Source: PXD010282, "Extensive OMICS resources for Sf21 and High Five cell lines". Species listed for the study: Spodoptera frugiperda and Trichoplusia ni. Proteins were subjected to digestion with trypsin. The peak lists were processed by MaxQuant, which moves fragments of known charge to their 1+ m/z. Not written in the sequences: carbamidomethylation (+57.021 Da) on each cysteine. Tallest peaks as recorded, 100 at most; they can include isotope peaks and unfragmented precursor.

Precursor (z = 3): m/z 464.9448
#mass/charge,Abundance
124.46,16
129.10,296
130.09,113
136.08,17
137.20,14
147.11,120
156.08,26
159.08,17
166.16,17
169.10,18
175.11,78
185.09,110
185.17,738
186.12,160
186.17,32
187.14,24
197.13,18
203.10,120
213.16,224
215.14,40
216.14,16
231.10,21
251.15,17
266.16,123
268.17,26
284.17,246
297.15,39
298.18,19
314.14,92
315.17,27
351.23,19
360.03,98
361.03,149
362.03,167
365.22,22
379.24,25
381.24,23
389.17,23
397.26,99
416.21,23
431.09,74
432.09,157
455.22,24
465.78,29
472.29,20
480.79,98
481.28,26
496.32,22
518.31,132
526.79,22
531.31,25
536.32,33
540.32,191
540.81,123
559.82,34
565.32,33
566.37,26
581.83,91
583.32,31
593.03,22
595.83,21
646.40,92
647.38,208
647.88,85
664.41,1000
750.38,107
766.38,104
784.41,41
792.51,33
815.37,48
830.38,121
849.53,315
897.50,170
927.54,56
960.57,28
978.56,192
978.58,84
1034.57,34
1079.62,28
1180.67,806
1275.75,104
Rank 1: VLTTEGKPAVIHK
Chance of being right: 99%
Alternative assignments: -
Intensity explained: 75% | Cleavages seen: 11 of 12 | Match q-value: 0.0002 | Observed mass: 1391.813 Da
Peaks accounted for: y(1)+ at 147.11; y(2)+ at 284.17; y(3)+ at 397.26; y(4)+ at 496.32; y(6)+ at 664.41; y(7)+ at 792.51; y(8)+ at 849.53; y(9)+ at 978.58; y(10)+ at 1079.62; y(10)++ at 540.32; y(11)+ at 1180.67; y(12)++ at 647.38; b(2)+ at 213.16; b(9)+ at 897.50; y(1)-H2O+ at 129.10; y(1)-NH3+ at 130.09; y(2)-H2O+ at 266.16; y(9)-H2O+ at 960.57; y(9)-H2O++ at 480.79; y(9)-NH3++ at 481.28; y(10)-H2O++ at 531.31; y(11)-H2O++ at 581.83; y(12)-H2O+ at 1275.75; b(10)-H2O+ at 978.56; a(2)+ at 185.17; int PA at 169.10; int TT-CO at 175.11; int TT-H2O at 185.09; int GK at 186.12; int LT-CO at 187.14; int LT-H2O at 197.13; int TT at 203.10; int LT at 215.14; int TE at 231.10; int IH at 251.15; int PAV at 268.17; int EGK-H2O at 297.15; int EGK at 315.17; int PAVIH at 518.31; a(2)+ iso1 at 186.17